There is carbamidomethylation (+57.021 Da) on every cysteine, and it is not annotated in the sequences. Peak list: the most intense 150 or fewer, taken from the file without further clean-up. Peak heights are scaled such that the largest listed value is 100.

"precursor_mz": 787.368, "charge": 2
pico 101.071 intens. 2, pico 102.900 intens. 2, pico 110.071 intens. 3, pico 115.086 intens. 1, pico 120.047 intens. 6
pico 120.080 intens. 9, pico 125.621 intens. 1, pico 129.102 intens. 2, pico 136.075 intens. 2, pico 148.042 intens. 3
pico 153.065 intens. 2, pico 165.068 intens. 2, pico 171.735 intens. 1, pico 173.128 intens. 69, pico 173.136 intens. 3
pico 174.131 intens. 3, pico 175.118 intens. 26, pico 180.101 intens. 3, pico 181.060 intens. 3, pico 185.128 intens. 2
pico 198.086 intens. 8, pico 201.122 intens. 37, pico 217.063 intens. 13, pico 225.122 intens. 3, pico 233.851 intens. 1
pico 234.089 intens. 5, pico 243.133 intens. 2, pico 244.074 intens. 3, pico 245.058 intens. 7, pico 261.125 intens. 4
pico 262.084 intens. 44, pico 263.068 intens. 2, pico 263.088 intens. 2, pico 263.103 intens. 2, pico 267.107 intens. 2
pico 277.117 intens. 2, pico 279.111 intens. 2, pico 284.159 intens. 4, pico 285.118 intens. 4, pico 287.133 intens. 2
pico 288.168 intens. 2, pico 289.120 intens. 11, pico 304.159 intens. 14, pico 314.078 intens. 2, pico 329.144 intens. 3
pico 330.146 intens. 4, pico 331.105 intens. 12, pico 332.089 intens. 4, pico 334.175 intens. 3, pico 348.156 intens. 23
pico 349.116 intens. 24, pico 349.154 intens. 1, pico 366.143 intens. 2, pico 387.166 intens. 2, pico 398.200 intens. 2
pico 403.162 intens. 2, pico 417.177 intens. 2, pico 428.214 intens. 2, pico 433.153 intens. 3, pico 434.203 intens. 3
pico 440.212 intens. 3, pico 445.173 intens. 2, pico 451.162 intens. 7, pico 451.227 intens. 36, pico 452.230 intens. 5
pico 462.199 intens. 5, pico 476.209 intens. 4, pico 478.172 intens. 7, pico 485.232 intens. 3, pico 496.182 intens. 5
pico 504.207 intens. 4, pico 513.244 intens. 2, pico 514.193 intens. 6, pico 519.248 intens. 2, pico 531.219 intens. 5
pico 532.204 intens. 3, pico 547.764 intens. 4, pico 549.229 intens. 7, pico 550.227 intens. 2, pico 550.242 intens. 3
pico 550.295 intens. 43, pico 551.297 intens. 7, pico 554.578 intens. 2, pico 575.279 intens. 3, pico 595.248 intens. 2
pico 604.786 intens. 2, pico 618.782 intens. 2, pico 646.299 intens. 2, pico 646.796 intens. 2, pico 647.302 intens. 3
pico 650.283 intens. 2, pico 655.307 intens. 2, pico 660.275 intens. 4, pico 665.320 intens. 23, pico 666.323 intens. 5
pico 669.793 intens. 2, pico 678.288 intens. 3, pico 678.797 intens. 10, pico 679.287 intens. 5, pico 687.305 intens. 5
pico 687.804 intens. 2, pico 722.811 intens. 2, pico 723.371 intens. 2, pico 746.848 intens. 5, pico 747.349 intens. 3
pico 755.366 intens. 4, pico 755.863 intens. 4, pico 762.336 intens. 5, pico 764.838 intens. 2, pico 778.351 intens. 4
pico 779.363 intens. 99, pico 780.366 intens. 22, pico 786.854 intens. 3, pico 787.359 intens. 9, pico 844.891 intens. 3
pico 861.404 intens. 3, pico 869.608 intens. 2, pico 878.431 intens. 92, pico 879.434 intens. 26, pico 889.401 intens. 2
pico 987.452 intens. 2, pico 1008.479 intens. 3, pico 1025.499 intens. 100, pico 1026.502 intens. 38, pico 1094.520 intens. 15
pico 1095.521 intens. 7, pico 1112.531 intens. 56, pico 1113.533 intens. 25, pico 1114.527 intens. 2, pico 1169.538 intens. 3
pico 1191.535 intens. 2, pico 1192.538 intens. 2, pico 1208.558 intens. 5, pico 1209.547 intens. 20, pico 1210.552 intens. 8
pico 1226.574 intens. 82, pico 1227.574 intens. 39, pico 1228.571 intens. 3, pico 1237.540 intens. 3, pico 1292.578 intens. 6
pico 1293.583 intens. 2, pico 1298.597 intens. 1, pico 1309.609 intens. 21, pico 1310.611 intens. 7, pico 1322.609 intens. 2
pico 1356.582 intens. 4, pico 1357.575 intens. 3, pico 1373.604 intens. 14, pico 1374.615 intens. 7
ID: SIM(+15.99)NSFVNDVFER - 99%
Molecular formula: C68H104N18O23S | Share of listed intensity explained: 84% | Backbone bonds with an ion: 11 of 12 | Measured neutral mass: 1572.721 Da | Peptide ends: one end was not made by the enzyme | Order not fixed by the main ion series: S1-I2
Matched peaks:
120.080	imm. F
173.128	a2
174.131	a2 M+1
175.118	y1
201.122	b2
234.089	internal-M(+15.99)N-CO
261.125	internal-IM(+15.99)
262.084	internal-M(+15.99)N
263.088	internal-M(+15.99)N M+1
277.117	internal-FE
284.159	b3-CH4SO
287.133	y2-NH3
304.159	y2
329.144	internal-VND
330.146	b3-H2O
331.105	internal-M(+15.99)NS-H2O
334.175	internal-SFV
348.156	b3
349.116	internal-M(+15.99)NS
398.200	b4-CH4SO
428.214	internal-VNDV
434.203	y3-NH3
445.173	b4-NH3
451.227	y3
452.230	y3 M+1
462.199	b4
476.209	internal-FVND
485.232	b5-CH4SO
496.182	internal-M(+15.99)NSF
531.219	b5-H2O
532.204	b5-NH3
547.764	y9-H2O++
549.229	b5
550.227	b5 M+1
550.295	y4
551.297	y4 M+1
604.786	y10-H2O++
655.307	y11-CH4SO++
665.320	y5
666.323	y5 M+1
678.288	b6-H2O
678.797	y11-NH3++
687.305	y11++
687.804	y11++ M+1
755.366	precursor-CH4SO++
755.863	precursor-CH4SO++ M+1
762.336	y6-NH3
779.363	y6
780.366	y6 M+1
787.359	precursor++
861.404	y7-NH3
878.431	y7
879.434	y7 M+1
1008.479	y8-NH3
1025.499	y8
1026.502	y8 M+1
1094.520	y9-H2O
1095.521	y9-H2O M+1
1112.531	y9
1113.533	y9 M+1
1114.527	y9 M+2
1208.558	y10-H2O
1209.547	y10-NH3
1210.552	y10-NH3 M+1
1226.574	y10
1227.574	y10 M+1
1228.571	y10 M+2
1309.609	y11-CH4SO
1310.611	y11-CH4SO M+1
1356.582	y11-NH3
1357.575	y11-NH3 M+1
1373.604	y11
1374.615	y11 M+1

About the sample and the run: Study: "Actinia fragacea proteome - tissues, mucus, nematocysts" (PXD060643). Sample origin: Actinia fragacea. Digested with trypsin. The peptides were measured on Q Exactive HF.